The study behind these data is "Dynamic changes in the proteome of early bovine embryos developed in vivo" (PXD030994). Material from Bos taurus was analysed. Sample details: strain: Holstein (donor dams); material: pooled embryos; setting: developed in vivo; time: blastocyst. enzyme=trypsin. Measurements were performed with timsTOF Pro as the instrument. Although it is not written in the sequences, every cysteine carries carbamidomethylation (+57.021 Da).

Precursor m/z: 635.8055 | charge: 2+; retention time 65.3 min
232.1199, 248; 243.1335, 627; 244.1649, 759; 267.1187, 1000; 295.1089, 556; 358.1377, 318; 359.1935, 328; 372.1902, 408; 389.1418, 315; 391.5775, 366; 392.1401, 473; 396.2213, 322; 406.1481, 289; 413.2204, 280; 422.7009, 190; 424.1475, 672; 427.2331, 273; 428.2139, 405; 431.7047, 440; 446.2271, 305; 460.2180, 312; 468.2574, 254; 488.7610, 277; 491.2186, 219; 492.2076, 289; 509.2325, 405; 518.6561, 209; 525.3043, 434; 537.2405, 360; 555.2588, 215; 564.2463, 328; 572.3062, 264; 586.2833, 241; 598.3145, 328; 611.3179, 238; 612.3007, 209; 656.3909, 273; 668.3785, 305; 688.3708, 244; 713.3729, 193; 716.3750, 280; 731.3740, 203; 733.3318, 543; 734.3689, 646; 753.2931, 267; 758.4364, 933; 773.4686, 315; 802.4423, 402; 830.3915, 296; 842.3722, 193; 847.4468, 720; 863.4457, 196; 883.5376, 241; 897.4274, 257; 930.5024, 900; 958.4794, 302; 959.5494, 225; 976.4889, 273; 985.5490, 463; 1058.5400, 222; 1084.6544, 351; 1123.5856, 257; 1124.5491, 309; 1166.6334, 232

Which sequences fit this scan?
M(+15.99)FEIVFEDPK (0.99)

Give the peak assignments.
244.1649,y2
267.1187,a2
295.1089,b2
359.1935,y3
406.1481,b3-H2O
424.1475,b3
488.7610,y8^2+
537.2405,b4
572.3062,b5-CH4SO
716.3750,y6-H2O
734.3689,y6
847.4468,y7
958.4794,y8-H2O
976.4889,y8
1123.5856,y9